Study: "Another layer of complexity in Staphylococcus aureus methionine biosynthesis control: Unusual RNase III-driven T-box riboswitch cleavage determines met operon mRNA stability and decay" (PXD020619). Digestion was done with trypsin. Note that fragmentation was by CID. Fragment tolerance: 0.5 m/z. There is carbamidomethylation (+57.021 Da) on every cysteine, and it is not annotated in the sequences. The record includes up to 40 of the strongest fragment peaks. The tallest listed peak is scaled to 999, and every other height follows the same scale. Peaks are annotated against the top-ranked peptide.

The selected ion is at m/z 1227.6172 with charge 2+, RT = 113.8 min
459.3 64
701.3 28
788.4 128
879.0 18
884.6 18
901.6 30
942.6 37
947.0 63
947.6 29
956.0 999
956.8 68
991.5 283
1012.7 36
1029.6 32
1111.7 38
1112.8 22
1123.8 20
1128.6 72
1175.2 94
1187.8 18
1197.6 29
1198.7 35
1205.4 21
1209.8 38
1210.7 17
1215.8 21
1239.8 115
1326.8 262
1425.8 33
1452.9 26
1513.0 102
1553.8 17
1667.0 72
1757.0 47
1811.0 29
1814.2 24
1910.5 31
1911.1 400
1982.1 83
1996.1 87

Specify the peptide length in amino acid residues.
Residue count: 23.

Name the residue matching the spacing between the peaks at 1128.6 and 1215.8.
Peak-to-peak difference 87.2; matches serine (S), residue mass 87.0.

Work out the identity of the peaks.
459.3 is y(4), 701.3 is y(7) +GGQ, 788.4 is y(8) +S, 901.6 is y(9) +I, 1029.6 is y(10) +Q, 1239.8 is y(12) +PL, 1326.8 is y(13) +S, 1513.0 is y(14) +W, 1757.0 is y(16) +PF, 1814.2 is y(17) +G, 1911.1 is y(18) +P, 956.0 is y(18)²⁺, 1982.1 is y(19) +A, 991.5 is y(19)²⁺, 942.6 is b(9), 1128.6 is b(10) +W, 1215.8 is b(11) +S, 1425.8 is b(13) +PL, 1553.8 is b(14) +Q, 1667.0 is b(15) +I, 1811.0 is b(17) +SG, 1996.1 is b(19) +GQ, 884.6 is y(9)-NH3, 1012.7 is y(10)-NH3, 947.0 is y(18)-H2O²⁺, 1111.7 is b(10)-NH3, 1197.6 is b(11)-H2O, 1198.7 is b(11)-NH3, 1112.8 is b(10)-NH3+i

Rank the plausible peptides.
VNCVAPGPFWSPLQISGGQPQSK
Probability: 99%
Not ruled out: none close

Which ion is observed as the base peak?
The ion at m/z 956.0 is y(18)²⁺, corresponding to the last 18 residues (PGPFWSPLQISGGQPQSK), charge 2+.